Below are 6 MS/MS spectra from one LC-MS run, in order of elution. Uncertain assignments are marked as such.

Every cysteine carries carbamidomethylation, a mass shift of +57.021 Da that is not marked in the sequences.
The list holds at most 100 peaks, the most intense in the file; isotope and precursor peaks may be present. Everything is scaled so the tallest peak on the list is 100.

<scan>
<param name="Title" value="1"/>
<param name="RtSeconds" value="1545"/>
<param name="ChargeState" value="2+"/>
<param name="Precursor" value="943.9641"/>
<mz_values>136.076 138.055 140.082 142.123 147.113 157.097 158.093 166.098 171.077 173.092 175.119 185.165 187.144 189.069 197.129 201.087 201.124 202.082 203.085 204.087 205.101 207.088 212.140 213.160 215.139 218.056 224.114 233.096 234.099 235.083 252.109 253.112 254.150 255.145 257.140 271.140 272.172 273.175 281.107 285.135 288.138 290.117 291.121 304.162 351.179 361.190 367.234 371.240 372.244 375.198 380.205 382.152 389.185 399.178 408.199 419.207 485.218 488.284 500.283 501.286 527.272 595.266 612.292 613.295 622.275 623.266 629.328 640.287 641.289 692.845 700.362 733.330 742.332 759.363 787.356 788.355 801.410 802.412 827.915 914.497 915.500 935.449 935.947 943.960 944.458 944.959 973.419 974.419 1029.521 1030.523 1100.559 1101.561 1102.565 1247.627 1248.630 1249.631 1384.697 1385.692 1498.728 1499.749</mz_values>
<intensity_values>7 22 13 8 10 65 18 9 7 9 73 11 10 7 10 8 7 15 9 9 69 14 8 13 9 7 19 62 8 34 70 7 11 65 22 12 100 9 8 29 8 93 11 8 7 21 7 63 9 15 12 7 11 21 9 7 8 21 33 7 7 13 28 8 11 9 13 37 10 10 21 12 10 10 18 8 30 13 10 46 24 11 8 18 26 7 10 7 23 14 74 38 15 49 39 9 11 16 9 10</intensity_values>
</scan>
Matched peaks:
175.119: y1 +R
272.172: y2 +P
371.240: y3 +V
500.283: y4 +E
629.328: y5 +E
700.362: y6 +A
801.410: y7 +T
914.497: y8 +L
1029.521: y9 +D
1100.559: y10 +A
1247.627: y11 +F
1384.697: y12 +H
692.845: y12^2+
1498.728: y13 +N
827.915: y15^2+ +GV
233.096: b2 +TM
290.117: b3 +G
389.185: b4 +V
640.287: b6 +NH
787.356: b7 +F
973.419: b9 +AD
158.093: y1-17
255.145: y2-17
485.218: b5-18
622.275: b6-18
623.266: b6-17
205.101: a2
361.190: a4
612.292: a6
759.363: a7
935.449: precursor-17^2+
943.960: precursor^2+
157.097: internal GV
173.092: internal TA
187.144: internal LT-28
189.069: internal MG
197.129: internal VP
201.087: internal AE
215.139: internal LT
224.114: internal NH-28
252.109: internal NH
257.140: internal HF-28
271.140: internal GVN
285.135: internal HF
288.138: internal MGV
351.179: internal VNH
399.178: internal NHF
408.199: internal GVNH
234.099: b2 iso1
253.112: internal NH iso1
273.175: y2 iso1
291.121: b3 iso1
372.244: y3 iso1
501.286: y4 iso1
613.295: a6 iso1
641.289: b6 iso1
788.355: b7 iso1
802.412: y7 iso1
915.500: y8 iso1
935.947: precursor-17^2+ iso1
944.458: precursor^2+ iso1
944.959: precursor^2+ iso2
974.419: b9 iso1
1030.523: y9 iso1
1101.561: y10 iso1
1102.565: y10 iso2
1248.630: y11 iso1
1249.631: y11 iso2
1385.692: y12 iso1
Candidate peptides:
- TMGVNHFADLTAEEVPR (99%)

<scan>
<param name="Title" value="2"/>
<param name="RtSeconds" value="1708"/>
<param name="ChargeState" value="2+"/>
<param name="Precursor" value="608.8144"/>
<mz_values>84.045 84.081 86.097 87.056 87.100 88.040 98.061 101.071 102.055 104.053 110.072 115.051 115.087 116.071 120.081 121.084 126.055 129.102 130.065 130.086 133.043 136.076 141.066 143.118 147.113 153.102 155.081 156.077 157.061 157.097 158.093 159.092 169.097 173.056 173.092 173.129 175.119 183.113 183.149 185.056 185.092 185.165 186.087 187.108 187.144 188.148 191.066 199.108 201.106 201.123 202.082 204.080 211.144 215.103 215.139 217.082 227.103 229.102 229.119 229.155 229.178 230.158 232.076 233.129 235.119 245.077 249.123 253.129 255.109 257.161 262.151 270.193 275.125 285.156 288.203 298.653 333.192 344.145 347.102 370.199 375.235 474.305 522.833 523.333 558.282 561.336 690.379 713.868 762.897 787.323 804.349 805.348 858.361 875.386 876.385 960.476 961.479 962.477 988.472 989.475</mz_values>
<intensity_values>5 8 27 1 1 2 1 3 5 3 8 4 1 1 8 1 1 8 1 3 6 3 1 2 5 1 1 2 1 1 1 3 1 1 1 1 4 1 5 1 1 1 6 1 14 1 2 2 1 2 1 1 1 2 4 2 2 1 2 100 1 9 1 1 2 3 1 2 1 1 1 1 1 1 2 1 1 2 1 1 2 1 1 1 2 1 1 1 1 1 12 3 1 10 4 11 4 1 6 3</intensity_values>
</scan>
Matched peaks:
229.155: y2 +PI
270.193: b2 +RI
558.282: b4 +CQ
804.349: b6 +MD
875.386: b7 +A
988.472: b8 +I
211.144: y2-18
787.323: b6-17
858.361: b7-17
960.476: a8
84.045: Imm-Q-17
86.097: Imm-L/I
88.040: Imm-D
101.071: Imm-Q
104.053: Imm-M
133.043: Imm-C(cam)
87.100: Imm-L/I iso1
230.158: y2 iso1
805.348: b6 iso1
876.385: b7 iso1
961.479: a8 iso1
962.477: a8 iso2
989.475: b8 iso1
Candidate peptides:
- RICQMDAIPI (45%)

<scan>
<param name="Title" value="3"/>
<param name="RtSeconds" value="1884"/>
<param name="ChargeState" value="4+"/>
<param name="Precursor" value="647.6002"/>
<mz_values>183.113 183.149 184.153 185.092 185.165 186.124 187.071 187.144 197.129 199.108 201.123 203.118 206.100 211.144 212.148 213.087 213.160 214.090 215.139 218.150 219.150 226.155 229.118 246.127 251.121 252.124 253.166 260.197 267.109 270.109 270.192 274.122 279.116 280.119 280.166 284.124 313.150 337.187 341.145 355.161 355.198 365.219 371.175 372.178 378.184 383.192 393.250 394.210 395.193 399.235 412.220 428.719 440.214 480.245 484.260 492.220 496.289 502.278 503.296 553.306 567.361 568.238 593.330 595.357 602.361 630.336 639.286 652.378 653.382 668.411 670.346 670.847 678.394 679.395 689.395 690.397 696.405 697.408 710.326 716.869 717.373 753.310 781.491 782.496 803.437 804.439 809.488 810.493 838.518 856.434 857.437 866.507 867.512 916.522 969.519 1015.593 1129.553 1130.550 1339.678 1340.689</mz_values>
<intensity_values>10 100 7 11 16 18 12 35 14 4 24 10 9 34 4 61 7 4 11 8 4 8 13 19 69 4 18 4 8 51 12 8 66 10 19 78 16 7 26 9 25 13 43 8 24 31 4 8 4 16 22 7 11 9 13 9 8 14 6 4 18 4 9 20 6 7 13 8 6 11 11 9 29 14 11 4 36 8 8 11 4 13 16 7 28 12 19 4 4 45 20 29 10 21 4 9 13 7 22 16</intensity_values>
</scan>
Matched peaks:
218.150: y2 +AK
365.219: y3 +F
183.113: y3^2+
502.278: y4 +H
630.336: y5 +Q
856.434: y7 +PQ[+0.9840]
428.719: y7^2+
969.519: y8 +L
1129.553: y9 +C
1339.678: y11 +PI
670.346: y11^2+
270.192: b2 +LR
399.235: b3 +E
496.289: b4 +P
595.357: b5 +V
696.405: b6 +T
809.488: b7 +L
866.507: b8 +G
201.123: y2-17
253.166: b2-17
678.394: b6-18
567.361: a5
668.411: a6
781.491: a7
838.518: a8
270.109: internal GPD
284.124: internal PDA
341.145: internal GPDA
355.161: internal PQ[+0.9840]Q
371.175: internal PIC
383.192: internal LGPD
480.245: internal PDAVP
484.260: internal PICL
492.220: internal PQ[+0.9840]QH
593.330: internal PDAVPI
639.286: internal PQ[+0.9840]QHF
710.326: internal PQ[+0.9840]QHFA
372.178: internal PIC iso1
670.847: y11^2+ iso1
679.395: b6-18 iso1
697.408: b6 iso1
782.496: a7 iso1
810.493: b7 iso1
857.437: y7 iso1
867.512: b8 iso1
1130.550: y9 iso1
1340.689: y11 iso1
Candidate peptides:
- LREPVTLGPDAVPICLPQ[+0.9840]QHFAK (95%)

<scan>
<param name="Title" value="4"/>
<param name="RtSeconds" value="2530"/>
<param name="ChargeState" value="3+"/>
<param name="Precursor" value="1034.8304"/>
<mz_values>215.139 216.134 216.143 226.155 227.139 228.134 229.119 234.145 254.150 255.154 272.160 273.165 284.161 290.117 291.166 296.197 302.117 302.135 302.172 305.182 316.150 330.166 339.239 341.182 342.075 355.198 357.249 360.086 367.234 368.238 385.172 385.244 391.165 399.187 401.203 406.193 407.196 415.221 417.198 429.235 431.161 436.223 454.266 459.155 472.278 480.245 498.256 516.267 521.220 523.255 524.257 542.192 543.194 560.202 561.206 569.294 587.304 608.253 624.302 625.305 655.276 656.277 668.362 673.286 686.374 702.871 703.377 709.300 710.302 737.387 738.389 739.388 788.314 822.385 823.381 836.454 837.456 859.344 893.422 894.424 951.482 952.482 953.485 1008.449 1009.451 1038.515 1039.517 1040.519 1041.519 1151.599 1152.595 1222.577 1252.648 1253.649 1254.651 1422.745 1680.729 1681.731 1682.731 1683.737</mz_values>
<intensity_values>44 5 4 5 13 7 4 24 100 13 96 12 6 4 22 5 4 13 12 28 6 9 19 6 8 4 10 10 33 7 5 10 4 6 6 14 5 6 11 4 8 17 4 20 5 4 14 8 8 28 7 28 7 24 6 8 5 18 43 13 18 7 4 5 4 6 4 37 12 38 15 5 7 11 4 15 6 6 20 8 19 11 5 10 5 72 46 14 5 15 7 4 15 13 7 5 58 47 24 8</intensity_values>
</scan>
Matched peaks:
272.160: b3 +AVT
385.244: b4 +I
472.278: b5 +S
587.304: b6 +D
686.374: b7 +V
702.871: b14^2+
254.150: b3-18
367.234: b4-18
454.266: b5-18
569.294: b6-18
668.362: b7-18
357.249: a4
284.161: internal TIS-18
290.117: internal SMA
302.135: internal SDV
302.172: internal TIS
316.150: internal ISD
391.165: internal TSMA
415.221: internal ISDV
417.198: internal TISD
429.235: internal DVIT
255.154: b3-18 iso1
273.165: b3 iso1
368.238: b4-18 iso1
703.377: b14^2+ iso1
Candidate peptides:
- AVTISDVITSMASKYHGLAKECCVDGMR picked at isotope +3 (35%)

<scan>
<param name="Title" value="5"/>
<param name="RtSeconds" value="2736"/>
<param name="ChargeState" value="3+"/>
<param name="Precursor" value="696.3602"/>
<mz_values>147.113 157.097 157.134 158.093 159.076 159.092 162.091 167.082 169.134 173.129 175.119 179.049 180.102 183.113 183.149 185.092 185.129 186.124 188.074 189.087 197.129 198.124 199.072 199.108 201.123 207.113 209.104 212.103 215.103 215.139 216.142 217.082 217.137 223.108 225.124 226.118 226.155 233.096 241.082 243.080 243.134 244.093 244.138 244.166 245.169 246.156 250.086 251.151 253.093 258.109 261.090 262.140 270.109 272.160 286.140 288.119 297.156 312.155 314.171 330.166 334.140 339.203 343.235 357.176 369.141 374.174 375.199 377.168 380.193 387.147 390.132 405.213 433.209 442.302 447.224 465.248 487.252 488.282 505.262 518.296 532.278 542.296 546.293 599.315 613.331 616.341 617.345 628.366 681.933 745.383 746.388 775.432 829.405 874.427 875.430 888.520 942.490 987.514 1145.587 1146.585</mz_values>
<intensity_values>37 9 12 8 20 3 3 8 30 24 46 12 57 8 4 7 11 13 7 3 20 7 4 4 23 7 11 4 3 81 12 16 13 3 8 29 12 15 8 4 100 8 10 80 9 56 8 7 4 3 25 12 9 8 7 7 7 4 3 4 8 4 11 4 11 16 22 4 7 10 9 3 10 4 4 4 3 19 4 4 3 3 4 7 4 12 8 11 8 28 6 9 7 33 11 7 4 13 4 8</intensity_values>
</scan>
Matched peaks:
175.119: y1 +R
246.156: y2 +A
375.199: y3 +E
488.282: y4 +L
616.341: y5 +Q
745.383: y6 +E
874.427: y7 +Q[+0.9840]
987.514: y8 +L
1145.587: y10 +SA
186.124: b2 +GK
542.296: b5 +NEI
613.331: b6 +A
829.405: b8 +SE
942.490: b9 +I
158.093: y1-17
599.315: y5-17
270.109: internal ASE-18
272.160: internal IAS
288.119: internal ASE
312.155: internal SEI-18
314.171: internal EIA
330.166: internal SEI
357.176: internal NEI
617.345: y5 iso1
746.388: y6 iso1
875.430: y7 iso1
Candidate peptides:
- GKNEIASEISALQ[+0.9840]EQLEAR (99%)

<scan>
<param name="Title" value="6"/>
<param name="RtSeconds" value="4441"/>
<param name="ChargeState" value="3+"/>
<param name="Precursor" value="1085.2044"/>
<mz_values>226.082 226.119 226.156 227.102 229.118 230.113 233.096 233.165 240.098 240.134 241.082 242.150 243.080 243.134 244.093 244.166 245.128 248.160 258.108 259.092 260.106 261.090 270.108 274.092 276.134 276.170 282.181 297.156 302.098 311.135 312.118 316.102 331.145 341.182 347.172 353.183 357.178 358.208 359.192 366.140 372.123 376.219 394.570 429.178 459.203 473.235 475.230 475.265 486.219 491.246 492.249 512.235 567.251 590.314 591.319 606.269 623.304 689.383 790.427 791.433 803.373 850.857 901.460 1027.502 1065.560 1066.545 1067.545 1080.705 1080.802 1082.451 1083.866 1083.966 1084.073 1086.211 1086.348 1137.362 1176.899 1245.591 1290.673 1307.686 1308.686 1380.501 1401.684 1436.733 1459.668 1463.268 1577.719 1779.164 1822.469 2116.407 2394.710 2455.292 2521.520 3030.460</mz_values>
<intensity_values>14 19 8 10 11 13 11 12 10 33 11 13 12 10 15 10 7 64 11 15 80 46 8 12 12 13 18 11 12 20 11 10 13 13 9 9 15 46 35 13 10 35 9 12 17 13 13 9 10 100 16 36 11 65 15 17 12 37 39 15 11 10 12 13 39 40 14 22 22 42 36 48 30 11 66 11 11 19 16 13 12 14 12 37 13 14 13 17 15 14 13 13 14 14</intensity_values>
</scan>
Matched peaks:
248.160: y2 +TK
376.219: y3 +Q
491.246: y4 +D
590.314: y5 +V
689.383: y6 +V
790.427: y7 +T
1066.545: y9 +FQ[+0.9840]
1307.686: y11 +QL
1436.733: y12 +E
261.090: b2 +ME
358.208: y3-18
359.192: y3-17
473.235: y4-18
901.460: y8-18
243.080: b2-18
233.096: a2
282.181: internal PLA
302.098: internal ADD
331.145: internal AQM
347.172: internal AQF
357.178: internal DLQ
459.203: internal QAQM
475.265: internal AQFK
512.235: internal PLADD
492.249: y4 iso1
591.319: y5 iso1
791.433: y7 iso1
1067.545: y9 iso1
1308.686: y11 iso1
Candidate peptides:
- MEAQFKPLADDLQAQMEQLFQ[+0.9840]TVVDQTK (50%)
- MEAQFKPLADDLQAQMEQ[+0.9840]LFQTVVDQTK (35%)

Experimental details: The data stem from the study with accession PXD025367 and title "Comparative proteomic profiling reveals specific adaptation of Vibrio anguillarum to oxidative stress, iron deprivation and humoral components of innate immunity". Recorded for this sample: organism: Vibrio anguillarum. The proteins underwent trypsin digestion. Instrument: Q Exactive, HCD.